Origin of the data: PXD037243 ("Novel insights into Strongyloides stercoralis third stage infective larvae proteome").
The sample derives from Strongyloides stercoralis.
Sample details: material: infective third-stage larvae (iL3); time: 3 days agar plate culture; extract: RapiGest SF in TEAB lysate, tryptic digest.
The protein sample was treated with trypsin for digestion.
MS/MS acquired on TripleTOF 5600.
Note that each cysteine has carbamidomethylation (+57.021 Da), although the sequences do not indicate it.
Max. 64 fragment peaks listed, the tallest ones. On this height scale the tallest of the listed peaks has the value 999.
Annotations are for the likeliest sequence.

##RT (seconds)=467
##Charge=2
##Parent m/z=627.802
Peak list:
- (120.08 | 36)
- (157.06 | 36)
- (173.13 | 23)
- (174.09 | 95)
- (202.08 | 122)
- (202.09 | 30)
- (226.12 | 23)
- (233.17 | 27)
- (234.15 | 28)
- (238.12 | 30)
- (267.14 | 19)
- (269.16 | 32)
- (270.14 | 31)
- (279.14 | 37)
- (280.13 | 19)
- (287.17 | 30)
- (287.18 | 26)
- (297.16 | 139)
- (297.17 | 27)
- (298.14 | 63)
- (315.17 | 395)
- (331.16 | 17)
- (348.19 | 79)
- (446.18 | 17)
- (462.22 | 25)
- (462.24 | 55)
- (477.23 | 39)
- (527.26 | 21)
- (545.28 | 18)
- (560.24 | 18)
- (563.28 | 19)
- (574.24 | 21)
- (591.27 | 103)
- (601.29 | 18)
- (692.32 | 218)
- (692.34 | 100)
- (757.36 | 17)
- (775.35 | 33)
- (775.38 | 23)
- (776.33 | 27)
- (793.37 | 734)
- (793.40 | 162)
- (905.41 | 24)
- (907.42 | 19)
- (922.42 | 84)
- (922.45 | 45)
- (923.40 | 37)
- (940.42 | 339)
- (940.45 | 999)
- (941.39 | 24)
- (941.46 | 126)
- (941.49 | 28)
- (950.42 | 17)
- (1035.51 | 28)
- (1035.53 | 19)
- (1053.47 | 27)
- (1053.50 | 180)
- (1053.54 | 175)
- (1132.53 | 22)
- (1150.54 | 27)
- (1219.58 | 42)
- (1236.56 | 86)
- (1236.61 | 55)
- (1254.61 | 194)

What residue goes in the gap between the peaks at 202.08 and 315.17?
Gap 113.09: leucine or isoleucine (L/I), residue mass 113.08.

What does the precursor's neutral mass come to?
The calculation (m/z − 1.00728) × 2 returns 1253.589 Da.

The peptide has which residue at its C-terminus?
K, lysine.

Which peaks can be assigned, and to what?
{"120.08": "F immonium", "174.09": "a2", "202.08": "b2", "297.16": "b3-H2O", "298.14": "b3-NH3", "315.17": "b3", "331.16": "y3-NH3", "348.19": "y3", "462.24": "b4", "477.23": "y4", "527.26": "y9^2", "545.28": "b5-H2O", "563.28": "b5", "574.24": "y5-NH3", "591.27": "y5", "692.32": "y6", "775.35": "y7-H2O", "776.33": "y7-NH3", "793.37": "y7", "907.42": "b8", "922.42": "y8-H2O", "923.40": "y8-NH3", "940.45": "y8", "1035.51": "y9-H2O", "1053.50": "y9"}

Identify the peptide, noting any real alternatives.
NSLFTTNENSK
Probability: 0.99
Lower-ranked matches: none in contention

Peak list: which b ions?
b2, b3, b4, b5 and b8.